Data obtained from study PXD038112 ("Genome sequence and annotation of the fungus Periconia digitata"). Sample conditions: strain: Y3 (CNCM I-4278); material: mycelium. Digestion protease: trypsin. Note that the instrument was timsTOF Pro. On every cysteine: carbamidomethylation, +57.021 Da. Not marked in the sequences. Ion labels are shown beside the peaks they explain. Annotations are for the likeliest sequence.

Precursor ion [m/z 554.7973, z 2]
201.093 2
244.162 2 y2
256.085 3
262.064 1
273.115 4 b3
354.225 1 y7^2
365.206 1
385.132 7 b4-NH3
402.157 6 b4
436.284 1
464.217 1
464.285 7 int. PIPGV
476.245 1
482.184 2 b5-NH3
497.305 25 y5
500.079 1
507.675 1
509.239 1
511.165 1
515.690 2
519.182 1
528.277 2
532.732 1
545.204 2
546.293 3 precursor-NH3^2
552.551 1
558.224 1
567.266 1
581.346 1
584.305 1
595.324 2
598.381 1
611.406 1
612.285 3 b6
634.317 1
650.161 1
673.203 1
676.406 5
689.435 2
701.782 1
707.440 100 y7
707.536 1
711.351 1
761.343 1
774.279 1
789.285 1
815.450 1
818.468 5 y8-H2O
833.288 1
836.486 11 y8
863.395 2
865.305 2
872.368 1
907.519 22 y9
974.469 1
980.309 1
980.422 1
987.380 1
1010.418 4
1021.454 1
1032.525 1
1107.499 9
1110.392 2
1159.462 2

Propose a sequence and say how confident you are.
SNAEPIPGVPK, probability 0.99

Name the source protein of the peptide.
MaoC-like domain-containing protein (PDIGIT_LOCUS13704, A0A9W4UR25), residues 76 to 86.

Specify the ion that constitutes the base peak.
At m/z 707.440: y7, corresponding to the last 7 residues (PIPGVPK), charge 1+.